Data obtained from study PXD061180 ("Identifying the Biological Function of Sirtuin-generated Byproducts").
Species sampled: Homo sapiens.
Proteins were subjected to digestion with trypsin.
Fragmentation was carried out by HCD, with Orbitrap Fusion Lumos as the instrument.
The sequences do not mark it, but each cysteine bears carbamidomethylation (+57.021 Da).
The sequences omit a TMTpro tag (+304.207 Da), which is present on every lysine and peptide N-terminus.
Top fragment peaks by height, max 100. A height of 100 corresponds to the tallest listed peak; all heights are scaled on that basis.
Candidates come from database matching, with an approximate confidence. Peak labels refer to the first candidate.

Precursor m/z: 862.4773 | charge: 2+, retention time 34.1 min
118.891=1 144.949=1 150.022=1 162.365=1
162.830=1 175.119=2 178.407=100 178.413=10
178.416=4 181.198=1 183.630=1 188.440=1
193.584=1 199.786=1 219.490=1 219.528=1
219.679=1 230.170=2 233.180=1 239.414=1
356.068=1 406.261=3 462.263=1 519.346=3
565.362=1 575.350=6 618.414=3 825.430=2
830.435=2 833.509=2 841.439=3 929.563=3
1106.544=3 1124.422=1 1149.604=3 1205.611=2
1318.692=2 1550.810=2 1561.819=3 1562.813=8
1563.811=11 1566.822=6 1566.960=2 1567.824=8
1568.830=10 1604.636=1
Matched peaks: 175.119 [y1 +R], 462.263 [y4 +SSL], 575.350 [y5 +L], 1106.544 [y10], 1205.611 [y11 +V], 1318.692 [y12 +L], 406.261 [b1 +T], 519.346 [b2 +L], 618.414 [b3 +V], 833.509 [b5 +SQ], 1149.604 [b8 +SND]
What it could be:
* TLVSQSNDLSSLR (90%)
PTMs: only the fixed ones
Molecular formula: C66[13C]7H127N19[15N]2O26
Precursor error: -2.1 ppm
Explained intensity: 13%
Backbone bonds with an ion: 7 of 12
Protein: Sperm acrosome-associated protein 9 (SPACA9, Q96E40)
Residues: 102-114
Protein's organism: Homo sapiens
Measured neutral mass: 1722.940 Da
Residues whose order the peaks leave open: S4-Q5, S6-D8, S10-L12